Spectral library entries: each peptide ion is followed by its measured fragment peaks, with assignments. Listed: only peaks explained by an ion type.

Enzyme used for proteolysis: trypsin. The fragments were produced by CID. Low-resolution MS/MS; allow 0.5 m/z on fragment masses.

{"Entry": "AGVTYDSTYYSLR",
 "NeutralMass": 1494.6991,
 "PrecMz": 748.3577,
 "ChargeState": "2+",
 "mz": [288.4,301.2,311.3,329.2,375.3,464.1,474.1,492.3,538.3,539.4,589.4,607.2,634.9,676.3,677.4,694.4,701.3,702.5,739.4,777.3,778.1,795.2,802.4,803.4,889.5,890.5,940.3,958.2,959.3,986.5,1004.4,1005.6,1103.3,1104.2,1121.3,1122.4,1167.4,1168.6,1190.5,1208.4,1209.4,1268.5,1269.4],
 "rel": [8,3,4,7,33,4,12,14,42,4,6,19,19,15,4,6,26,4,100,6,2,7,14,3,31,6,15,20,3,3,66,11,13,2,23,3,43,10,4,6,2,29,6],
 "assignment": ["y2","a4","b4-18","b4","y3","a5","b5-18","b5","y4","y4+i","b6-18","b6","y10(2+)","b7-18","b7-18+i","b7","y5","y5+i","precursor-18(2+)","b8-18","b8-18+i","b8","y6","y6+i","y7","y7+i","b9-18","b9","b9+i","y8-18","y8","y8+i","b10-18","b10-18+i","b10","b10+i","y9","y9+i","b11-18","b11","b11+i","y10","y10+i"]}
P(correct): 0.99